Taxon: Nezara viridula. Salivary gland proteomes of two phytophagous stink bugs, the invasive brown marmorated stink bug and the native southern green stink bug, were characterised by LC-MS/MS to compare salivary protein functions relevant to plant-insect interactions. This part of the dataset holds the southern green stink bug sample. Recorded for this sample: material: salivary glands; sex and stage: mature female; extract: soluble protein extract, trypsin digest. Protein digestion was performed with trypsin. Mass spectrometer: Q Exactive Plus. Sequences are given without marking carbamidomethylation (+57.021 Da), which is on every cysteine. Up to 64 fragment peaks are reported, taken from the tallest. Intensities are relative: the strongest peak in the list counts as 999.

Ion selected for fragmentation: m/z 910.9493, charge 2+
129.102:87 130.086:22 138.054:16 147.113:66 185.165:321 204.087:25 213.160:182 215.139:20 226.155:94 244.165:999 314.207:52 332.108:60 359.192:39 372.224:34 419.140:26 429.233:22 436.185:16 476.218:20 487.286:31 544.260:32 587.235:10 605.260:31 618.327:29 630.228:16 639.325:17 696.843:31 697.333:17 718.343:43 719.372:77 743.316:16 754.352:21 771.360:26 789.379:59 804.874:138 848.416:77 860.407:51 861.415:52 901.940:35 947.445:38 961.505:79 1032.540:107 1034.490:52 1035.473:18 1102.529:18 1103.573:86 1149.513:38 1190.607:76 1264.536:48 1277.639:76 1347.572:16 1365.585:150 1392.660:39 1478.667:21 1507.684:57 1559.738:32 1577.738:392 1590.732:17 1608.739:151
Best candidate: VITDDSSAALETMKDPK - secure
Mods: none
Molecular formula: C76H129N19O30S
Monoisotopic mass: 1819.8873 Da
Precursor error: -1.8 ppm
Intensity explained: 86%
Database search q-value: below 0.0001
Organism: Nezara viridula
Measured neutral mass: 1819.884 Da
Residues the ladder does not order: none
Ion assignments:
m/z 147.113: y1 +K
m/z 244.165: y2 +P
m/z 359.192: y3 +D
m/z 487.286: y4 +K
m/z 618.327: y5 +M
m/z 719.372: y6 +T
m/z 848.416: y7 +E
m/z 961.505: y8 +L
m/z 1032.540: y9 +A
m/z 1103.573: y10 +A
m/z 1190.607: y11 +S
m/z 1277.639: y12 +S
m/z 639.325: y12²⁺
m/z 1392.660: y13 +D
m/z 696.843: y13²⁺
m/z 1507.684: y14 +D
m/z 754.352: y14²⁺
m/z 1608.739: y15 +T
m/z 804.874: y15²⁺
m/z 861.415: y16²⁺ +I
m/z 213.160: b2 +VI
m/z 314.207: b3 +T
m/z 429.233: b4 +D
m/z 544.260: b5 +D
m/z 860.407: b9
m/z 1102.529: b11 +LE
m/z 1577.738: b15
m/z 789.379: b15²⁺
m/z 129.102: y1-H2O
m/z 130.086: y1-NH3
m/z 226.155: y2-H2O
m/z 1590.732: y15-H2O
m/z 771.360: b8-H2O
m/z 1559.738: b15-H2O
m/z 185.165: a2
m/z 901.940: parent-H2O²⁺
m/z 215.139: internal-IT
m/z 332.108: internal-TDD
m/z 419.140: internal-TDDS
m/z 476.218: internal-TMKD